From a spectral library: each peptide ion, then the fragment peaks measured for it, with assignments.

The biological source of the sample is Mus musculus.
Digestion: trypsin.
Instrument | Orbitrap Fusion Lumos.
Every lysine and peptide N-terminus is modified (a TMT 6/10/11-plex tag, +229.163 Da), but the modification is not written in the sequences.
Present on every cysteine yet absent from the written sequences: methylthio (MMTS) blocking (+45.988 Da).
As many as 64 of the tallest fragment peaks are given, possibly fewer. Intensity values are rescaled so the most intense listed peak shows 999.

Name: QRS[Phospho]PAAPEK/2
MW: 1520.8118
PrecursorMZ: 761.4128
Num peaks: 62
110.071 10
149.044 23
167.055 24
173.149 11
178.323 121
225.042 16
226.041 12
230.170 112 intact tag
239.094 25
240.094 18
247.196 13
248.180 16
299.061 67
301.058 47
344.977 12
345.975 14
356.071 13
358.228 21 b1
359.028 32
360.028 39
361.025 37
376.275 56 y1
415.035 15
417.033 22
472.307 31
480.716 12
496.712 18
498.727 13
514.329 31 b2
541.654 41
583.350 136 b3-H3PO4
602.370 113 y3
673.407 45 y4
698.426 81
703.419 41
703.911 124
712.424 999 precursor-H3PO4++
721.429 478
752.405 24 precursor-H2O++
752.900 56 precursor-NH3++
794.485 13
822.476 11 b6-H3PO4
840.491 12
841.497 136 y6
849.419 11 b5
910.517 22 y7-H3PO4
920.453 38 b6
1066.583 35
1083.607 19
1194.676 13
1248.693 13
1265.711 39
1266.712 43
1269.718 32
1284.725 16
1287.732 14
1293.710 21
1294.711 37
1295.713 44
1363.694 10
1364.697 19
1366.709 11
Reliability: 99%